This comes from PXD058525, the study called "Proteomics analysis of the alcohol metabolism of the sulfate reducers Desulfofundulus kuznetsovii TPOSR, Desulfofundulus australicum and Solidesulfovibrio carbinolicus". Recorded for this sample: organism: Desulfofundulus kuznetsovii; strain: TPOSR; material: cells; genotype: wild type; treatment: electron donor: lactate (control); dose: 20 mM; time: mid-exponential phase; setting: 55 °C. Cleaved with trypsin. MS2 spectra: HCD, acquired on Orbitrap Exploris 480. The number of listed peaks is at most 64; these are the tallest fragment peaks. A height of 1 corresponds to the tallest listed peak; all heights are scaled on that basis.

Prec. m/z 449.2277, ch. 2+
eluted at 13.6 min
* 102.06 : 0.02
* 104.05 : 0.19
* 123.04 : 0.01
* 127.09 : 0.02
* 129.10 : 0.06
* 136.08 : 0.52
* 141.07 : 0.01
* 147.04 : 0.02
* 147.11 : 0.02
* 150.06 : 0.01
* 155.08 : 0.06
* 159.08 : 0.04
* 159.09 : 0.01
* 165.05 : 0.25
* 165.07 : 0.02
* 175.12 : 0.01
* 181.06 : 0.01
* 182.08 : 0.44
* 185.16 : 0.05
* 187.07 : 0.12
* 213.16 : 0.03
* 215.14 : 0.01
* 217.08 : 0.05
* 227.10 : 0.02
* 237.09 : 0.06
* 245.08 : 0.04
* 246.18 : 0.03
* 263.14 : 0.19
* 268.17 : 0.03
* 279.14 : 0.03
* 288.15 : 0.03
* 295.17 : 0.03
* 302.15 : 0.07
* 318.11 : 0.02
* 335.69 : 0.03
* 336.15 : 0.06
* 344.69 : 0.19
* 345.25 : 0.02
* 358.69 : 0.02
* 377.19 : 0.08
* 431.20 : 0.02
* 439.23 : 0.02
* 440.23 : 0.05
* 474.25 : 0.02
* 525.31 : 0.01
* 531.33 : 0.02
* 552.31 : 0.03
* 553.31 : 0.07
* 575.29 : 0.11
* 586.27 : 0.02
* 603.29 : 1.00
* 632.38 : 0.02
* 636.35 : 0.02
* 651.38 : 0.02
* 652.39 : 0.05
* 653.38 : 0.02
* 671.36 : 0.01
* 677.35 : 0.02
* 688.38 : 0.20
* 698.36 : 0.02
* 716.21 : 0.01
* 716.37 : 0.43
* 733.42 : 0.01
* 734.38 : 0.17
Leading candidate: YGRPEIY
Estimated probability: 0.99
Lower-ranked matches: none close
Modified residues: none; Molecular formula: C42H60N10O12; Calculated mass: 896.4392 Da; Precursor mass error: +1.8 ppm; Explained intensity: 59%; Backbone bonds with an ion: 5 of 6; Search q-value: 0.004; From protein: Endonuclease, Uma2 family (Restriction endonuclease fold) (SAMN02745218_01088, A0A1M4XG42); Position in protein: 163-169; Neutral mass: 896.441 Da; Stretches of unproven order: G2-R3
Assigned peaks: 102.06 (imm E) | 136.08 (imm Y) | 182.08 (y1) | 227.10 (int. PE) | 295.17 (y2) | 302.15 (b5^2) | 358.69 (b6^2) | 377.19 (b3) | 474.25 (b4) | 575.29 (a5) | 603.29 (b5) | 688.38 (a6) | 698.36 (b6-18) | 716.37 (b6) | 734.38 (y6)